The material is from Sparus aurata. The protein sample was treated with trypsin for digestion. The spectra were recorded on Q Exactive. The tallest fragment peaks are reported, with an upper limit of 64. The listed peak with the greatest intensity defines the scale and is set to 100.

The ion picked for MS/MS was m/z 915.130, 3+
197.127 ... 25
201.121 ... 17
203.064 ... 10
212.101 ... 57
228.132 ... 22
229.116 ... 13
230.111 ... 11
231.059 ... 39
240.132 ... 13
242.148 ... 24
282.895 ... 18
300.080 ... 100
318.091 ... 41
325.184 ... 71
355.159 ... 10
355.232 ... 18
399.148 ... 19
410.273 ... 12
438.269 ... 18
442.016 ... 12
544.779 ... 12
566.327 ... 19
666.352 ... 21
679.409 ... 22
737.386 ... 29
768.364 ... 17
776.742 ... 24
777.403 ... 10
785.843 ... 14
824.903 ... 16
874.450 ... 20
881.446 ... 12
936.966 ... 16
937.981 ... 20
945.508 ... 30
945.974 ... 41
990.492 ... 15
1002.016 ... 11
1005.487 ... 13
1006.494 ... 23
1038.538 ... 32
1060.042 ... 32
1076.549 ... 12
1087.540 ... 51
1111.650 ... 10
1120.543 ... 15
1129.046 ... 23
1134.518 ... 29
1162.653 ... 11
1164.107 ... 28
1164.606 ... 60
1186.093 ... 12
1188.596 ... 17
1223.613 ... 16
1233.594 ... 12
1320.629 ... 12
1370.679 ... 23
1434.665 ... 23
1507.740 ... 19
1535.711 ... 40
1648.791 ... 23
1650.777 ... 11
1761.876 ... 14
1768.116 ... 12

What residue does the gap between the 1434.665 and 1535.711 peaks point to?
Peak-to-peak difference 101.046; matches threonine (T), residue mass 101.048.

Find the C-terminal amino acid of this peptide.
That is arginine (R).

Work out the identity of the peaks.
666.352 [y5+], 737.386 [y6+ +A], 874.450 [y7+ +H], 1005.487 [y8+ +M], 1134.518 [y9+ +E], 1233.594 [y10+ +V], 1320.629 [y11+ +S], 1434.665 [y12+ +N], 1535.711 [y13+ +T], 768.364 [y13++], 1648.791 [y14+ +I], 824.903 [y14++], 1761.876 [y15+ +L], 881.446 [y15++], 1002.016 [y17++ +IQ], 1164.107 [y20++ +PNL], 231.059 [b2+ +DD], 318.091 [b3+ +S], 936.966 [y16-NH3++], 300.080 [b3-H2O+], 399.148 [b4-H2O+], 203.064 [a2+], 325.184 [int PNL], 355.232 [int LIQ], 438.269 [int PNLI], 566.327 [int PNLIQ], 679.409 [int PNLIQL], 1164.606 [y20++ isotope]

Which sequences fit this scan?
DDSVPNLIQLITNSVEMHAYTVQR 99%

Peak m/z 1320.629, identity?
The ion observed at m/z 1320.629 is y11+. It represents the last 11 residues (SVEMHAYTVQR), charge 1+.

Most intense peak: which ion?
The peak at m/z 300.080 is the ion b3-H2O+, which here means the first 3 residues (DDS), charge 1+ after loss of water.

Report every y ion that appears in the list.
y5, y6, y7, y8, y9, y10, y11, y12, y13, y14, y15, y17 and y20.

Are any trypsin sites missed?
Zero.